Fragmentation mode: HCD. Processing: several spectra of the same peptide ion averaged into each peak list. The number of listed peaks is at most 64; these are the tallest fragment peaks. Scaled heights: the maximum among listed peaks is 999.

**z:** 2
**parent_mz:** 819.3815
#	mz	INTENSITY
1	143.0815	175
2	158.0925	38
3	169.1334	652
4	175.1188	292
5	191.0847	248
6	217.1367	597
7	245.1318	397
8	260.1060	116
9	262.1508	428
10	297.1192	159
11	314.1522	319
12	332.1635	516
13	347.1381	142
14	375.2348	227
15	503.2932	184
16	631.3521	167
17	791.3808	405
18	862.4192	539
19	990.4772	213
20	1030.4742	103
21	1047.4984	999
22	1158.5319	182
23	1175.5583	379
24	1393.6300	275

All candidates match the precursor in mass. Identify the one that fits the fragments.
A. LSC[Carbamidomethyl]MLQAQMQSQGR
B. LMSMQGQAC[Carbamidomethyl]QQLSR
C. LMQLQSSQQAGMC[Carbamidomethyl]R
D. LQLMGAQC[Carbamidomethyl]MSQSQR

Candidate B. Matched ions (b and y): 1 for A, 13 for B, 3 for C and 1 for D.

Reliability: 99%
Fragment matches: 175.1188 [y1], 262.1508 [y2], 375.2348 [y3], 503.2932 [y4], 631.3521 [y5], 791.3808 [y6], 862.4192 [y7], 990.4772 [y8], 1047.4984 [y9], 1175.5583 [y10], 1393.6300 [y12], 245.1318 [b2], 332.1635 [b3], 158.0925 [y1-NH3], 1030.4742 [y9-NH3], 1158.5319 [y10-NH3], 314.1522 [b3-H2O], 217.1367 [a2], 260.1060 [int(MQ)], 347.1381 [int(SMQ)]